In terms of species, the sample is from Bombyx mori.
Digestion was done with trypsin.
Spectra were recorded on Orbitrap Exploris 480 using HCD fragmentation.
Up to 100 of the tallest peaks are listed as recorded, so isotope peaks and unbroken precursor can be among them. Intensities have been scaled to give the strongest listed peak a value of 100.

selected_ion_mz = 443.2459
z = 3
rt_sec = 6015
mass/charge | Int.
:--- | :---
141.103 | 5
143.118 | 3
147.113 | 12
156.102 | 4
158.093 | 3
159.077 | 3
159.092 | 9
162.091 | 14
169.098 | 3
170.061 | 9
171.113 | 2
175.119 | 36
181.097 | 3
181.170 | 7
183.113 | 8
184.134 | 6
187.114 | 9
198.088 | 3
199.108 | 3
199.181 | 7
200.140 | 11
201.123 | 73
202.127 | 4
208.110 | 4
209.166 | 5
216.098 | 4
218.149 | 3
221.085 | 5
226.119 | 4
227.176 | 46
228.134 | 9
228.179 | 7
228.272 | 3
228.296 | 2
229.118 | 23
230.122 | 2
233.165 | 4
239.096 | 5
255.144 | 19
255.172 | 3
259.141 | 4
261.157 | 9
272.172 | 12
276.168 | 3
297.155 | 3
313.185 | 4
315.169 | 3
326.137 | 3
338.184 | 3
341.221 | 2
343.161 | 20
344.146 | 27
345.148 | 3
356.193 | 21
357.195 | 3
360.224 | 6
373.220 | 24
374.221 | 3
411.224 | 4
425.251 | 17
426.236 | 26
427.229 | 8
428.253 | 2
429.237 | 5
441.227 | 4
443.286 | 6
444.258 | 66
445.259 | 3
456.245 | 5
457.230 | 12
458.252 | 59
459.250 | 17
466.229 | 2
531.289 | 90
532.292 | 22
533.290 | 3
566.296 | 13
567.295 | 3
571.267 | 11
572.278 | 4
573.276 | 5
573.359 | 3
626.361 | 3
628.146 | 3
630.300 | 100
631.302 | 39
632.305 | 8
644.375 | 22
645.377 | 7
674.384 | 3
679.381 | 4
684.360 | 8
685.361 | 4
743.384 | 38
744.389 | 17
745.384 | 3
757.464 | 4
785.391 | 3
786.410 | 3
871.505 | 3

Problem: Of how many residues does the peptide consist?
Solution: Peptide length = 12 residues.

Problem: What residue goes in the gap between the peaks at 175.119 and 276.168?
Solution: The match is threonine (T): gap 101.049, residue mass 101.048.

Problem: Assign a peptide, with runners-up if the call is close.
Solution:
1. DLDINILSAPTR: 99%

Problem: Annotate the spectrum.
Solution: 531.289 is y5, 201.123 is a2, 175.119 is y1, 344.146 is b3, 373.220 is y3, 229.118 is b2, 644.375 is y6, 532.292 is y5 iso1, 356.193 is y3-17, 343.161 is internal-DIN, 457.230 is b4, 571.267 is b5, 187.114 is y3(2+), 684.360 is b6, 427.229 is y4-17, 645.377 is y6 iso1, 456.245 is internal-LDIN, 429.237 is a4, 202.127 is a2 iso1, 685.361 is b6 iso1, 757.464 is y7, 259.141 is y2-17, 374.221 is y3 iso1, 871.505 is y8, 626.361 is y6-18, 158.093 is y1-17, 276.168 is y2, 357.195 is y3-17 iso1, 326.137 is b3-18, 345.148 is b3 iso1, 341.221 is internal-INI, 230.122 is b2 iso1, 428.253 is internal-NILS

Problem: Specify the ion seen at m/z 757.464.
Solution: The ion y7 gives the peak at m/z 757.464; it corresponds to the last 7 residues (ILSAPTR), charge 1+.

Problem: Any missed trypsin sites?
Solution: Zero.